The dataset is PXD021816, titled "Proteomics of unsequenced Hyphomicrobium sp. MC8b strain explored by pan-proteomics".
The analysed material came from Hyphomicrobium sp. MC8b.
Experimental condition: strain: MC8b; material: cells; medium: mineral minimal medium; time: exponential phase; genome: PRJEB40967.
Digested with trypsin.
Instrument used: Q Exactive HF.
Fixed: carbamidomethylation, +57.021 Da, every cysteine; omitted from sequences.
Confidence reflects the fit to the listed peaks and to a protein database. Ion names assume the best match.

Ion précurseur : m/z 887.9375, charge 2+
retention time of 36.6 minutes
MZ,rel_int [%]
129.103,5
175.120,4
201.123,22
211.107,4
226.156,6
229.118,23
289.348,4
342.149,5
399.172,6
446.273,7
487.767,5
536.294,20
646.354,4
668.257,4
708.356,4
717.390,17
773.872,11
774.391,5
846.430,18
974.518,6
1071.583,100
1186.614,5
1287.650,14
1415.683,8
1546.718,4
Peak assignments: y1 +R at 175.12, y4 +GTI at 446.27, y6 +AE at 646.35, y7 +A at 717.39, y8 +E at 846.43, y9 +K at 974.52, y9++ at 487.77, y10 +P at 1071.58, y10++ at 536.29, y11 +D at 1186.61, y12 +T at 1287.65, y14++ +GA at 708.36, y15++ +M at 773.87, b2 +EV at 229.12, b2-H2O at 211.11, b3-H2O at 342.15, b4-H2O at 399.17, a2 at 201.12, PK internal at 226.16
Candidate sequences: {"EVMGATDPKEAAEGTIR": "near certain"}
Chemical formula: C73H123N21O28S | Calculated monoisotopic mass: 1773.8567 Da | Mass error: +2.1 ppm | Matched intensity: 90% | Protein match: Nucleoside diphosphate kinase (ndk, A0A1I7NQA4) | Order not shown by the fragments: E1-V2, G4-A5, A12-E13, G14-I16